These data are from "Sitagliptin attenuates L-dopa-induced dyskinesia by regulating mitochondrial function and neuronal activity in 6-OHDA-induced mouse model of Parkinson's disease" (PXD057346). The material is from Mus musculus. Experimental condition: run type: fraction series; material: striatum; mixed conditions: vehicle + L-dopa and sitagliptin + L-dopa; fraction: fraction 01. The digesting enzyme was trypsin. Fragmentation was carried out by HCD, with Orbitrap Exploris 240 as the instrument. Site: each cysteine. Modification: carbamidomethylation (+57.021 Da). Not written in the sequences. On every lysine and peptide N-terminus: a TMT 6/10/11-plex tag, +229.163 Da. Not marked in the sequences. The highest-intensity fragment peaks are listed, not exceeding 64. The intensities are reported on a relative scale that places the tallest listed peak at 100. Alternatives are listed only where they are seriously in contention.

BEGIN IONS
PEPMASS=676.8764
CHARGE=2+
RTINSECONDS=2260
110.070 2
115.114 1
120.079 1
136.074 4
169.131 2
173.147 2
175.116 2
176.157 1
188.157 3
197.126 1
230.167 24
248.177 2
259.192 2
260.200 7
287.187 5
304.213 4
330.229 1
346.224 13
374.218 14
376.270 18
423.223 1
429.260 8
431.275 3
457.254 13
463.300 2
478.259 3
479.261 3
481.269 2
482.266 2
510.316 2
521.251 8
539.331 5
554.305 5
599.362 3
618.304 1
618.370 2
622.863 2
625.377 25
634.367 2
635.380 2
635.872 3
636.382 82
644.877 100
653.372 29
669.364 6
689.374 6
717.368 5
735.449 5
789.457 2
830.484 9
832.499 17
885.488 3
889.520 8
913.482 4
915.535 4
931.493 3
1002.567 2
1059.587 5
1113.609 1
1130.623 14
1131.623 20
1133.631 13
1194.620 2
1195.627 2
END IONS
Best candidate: GSM(+15.99)PVPYK
Match confidence: 99%
Modified residues: oxidation on M3 | Molecular formula: C56[13C]8H103N11[15N]2O16S | Mass error: -14.3 ppm | Matched intensity: 67% | Backbone bonds with an ion: 7 of 7 | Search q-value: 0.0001 | Measured neutral mass: 1351.738 Da
Ion assignments: 136.07 [immonium Y], 230.17 [intact tag], 259.19 [a1], 287.19 [b1], 346.22 [a2], 374.22 [b2], 376.27 [y1], 457.25 [b3-CH4SO], 521.25 [b3], 539.33 [y2], 554.31 [b4-CH4SO], 618.30 [b4], 618.37 [y3-H2O], 636.38 [y3], 644.88 [p-CH4SO++], 653.37 [b5-CH4SO], 689.37 [a5], 717.37 [b5], 735.45 [y4], 832.50 [y5], 913.48 [b7-CH4SO], 915.54 [y6-CH4SO], 1002.57 [y7-CH4SO]